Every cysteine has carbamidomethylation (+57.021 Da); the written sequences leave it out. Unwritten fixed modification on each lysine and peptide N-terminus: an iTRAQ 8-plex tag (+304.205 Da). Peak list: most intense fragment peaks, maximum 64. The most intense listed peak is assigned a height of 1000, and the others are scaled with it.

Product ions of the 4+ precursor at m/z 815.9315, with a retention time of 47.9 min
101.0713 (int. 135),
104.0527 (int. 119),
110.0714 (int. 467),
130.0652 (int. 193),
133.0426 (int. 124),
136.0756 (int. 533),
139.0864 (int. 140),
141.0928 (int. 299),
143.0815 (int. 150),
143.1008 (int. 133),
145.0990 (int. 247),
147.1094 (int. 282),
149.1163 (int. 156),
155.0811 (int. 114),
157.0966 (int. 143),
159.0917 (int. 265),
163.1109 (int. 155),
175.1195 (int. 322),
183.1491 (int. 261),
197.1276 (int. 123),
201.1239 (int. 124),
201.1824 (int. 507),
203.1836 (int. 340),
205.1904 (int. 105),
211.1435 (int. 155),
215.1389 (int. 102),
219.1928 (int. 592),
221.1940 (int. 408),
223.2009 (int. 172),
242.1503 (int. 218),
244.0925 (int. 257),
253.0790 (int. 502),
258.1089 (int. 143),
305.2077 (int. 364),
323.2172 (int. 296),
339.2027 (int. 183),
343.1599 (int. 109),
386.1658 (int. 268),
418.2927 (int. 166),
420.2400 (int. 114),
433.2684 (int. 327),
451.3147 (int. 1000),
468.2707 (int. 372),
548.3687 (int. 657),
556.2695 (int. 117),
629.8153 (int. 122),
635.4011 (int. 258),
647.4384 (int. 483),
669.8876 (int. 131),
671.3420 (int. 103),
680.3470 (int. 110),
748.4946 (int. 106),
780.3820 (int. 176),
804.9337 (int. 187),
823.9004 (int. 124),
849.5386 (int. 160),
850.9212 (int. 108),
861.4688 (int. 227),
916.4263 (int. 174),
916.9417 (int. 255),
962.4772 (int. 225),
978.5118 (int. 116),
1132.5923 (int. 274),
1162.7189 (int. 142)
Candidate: QPHTIDFDTAESANPIQEITLSPK
Confidence: 90%
PTMs: only the fixed ones; Elemental formula: C130[13C]14H230N36[15N]2O47; Calculated mass: 3259.7186 Da; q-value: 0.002; Protein match: Putative thioredoxin-like protein 1 (C7M84_016250, A0A3R7QFF7); Residues: 85-108; Protein's organism: Penaeus vannamei; Measured neutral mass: 3259.697 Da; Specificity: one end was not made by the enzyme; Stretches of unproven order: P2-D8, A10-E11, A13-N14, P15-I19
Peak labels: y1 451.31 | y2 548.37 | y3 635.40 | y4 748.49 | y5 849.54 | b1 433.27 | b8^2 629.82 | b9^2 680.35 | b11^2 780.38 | b12^2 823.90 | b14^2 916.43 | b6-H2O 978.51 | b9-H2O^2 671.34 | b13-NH3^2 850.92 | int(PIQ) 339.20 | imm(Q) 101.07 | imm(H) 110.07

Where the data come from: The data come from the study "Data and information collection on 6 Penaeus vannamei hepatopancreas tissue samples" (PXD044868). The analysed material came from Penaeus vannamei. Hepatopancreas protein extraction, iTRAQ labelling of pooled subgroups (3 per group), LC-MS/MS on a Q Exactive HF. Recorded for this sample: material: hepatopancreas; treatment: white spot syndrome virus infection; time: 12 h post infection. The sample was digested using trypsin. Measured on Q Exactive HF.